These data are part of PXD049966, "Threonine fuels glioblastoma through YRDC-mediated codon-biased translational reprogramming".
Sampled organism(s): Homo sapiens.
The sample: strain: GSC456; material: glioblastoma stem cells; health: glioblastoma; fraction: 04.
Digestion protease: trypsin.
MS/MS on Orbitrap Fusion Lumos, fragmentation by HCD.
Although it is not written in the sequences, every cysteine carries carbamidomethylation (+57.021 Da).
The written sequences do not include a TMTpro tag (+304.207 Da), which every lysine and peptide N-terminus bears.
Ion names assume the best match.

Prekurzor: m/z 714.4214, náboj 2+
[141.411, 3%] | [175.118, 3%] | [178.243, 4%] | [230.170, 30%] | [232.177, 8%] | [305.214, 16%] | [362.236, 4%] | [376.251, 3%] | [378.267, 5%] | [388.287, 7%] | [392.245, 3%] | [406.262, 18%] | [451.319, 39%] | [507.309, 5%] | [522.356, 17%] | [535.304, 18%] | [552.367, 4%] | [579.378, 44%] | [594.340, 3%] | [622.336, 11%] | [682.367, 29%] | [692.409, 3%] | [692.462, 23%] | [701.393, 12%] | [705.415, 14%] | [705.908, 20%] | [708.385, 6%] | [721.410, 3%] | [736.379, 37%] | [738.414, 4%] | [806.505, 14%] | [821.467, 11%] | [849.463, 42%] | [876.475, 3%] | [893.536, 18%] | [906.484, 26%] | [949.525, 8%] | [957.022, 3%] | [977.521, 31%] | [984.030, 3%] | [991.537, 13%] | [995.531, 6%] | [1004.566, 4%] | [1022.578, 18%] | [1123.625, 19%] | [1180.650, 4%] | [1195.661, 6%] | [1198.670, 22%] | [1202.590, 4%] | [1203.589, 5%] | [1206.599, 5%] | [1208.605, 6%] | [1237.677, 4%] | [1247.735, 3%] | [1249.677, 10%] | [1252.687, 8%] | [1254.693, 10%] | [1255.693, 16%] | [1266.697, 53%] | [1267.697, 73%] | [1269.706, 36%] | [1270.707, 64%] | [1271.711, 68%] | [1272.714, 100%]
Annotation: y1 = 451.319; y2 = 522.356; y3 = 579.378; y4 = 692.462; y5 = 806.505; y6 = 893.536; y7 = 1022.578; b1 = 406.262; b2 = 535.304; b3 = 622.336; b4 = 736.379; b5 = 849.463; b6 = 906.484; b7 = 977.521; y7-H2O = 1004.566; a1 = 378.267; a2 = 507.309; a3 = 594.340; a4 = 708.385; a5 = 821.467; a7 = 949.525; p-H2O++ = 705.415; p-NH3++ = 705.908; cleaved tag = 305.214
Ranked matches:
  TESNLGAK [confident]
Elemental formula: C49[13C]14H108N12[15N]4O20
Calculated mass: 1426.8277 Da
Precursor error: +0.4 ppm
Matched intensity: 40%
Bond coverage: 7 of 7
Neutral mass: 1426.828 Da
Order taken from the database: none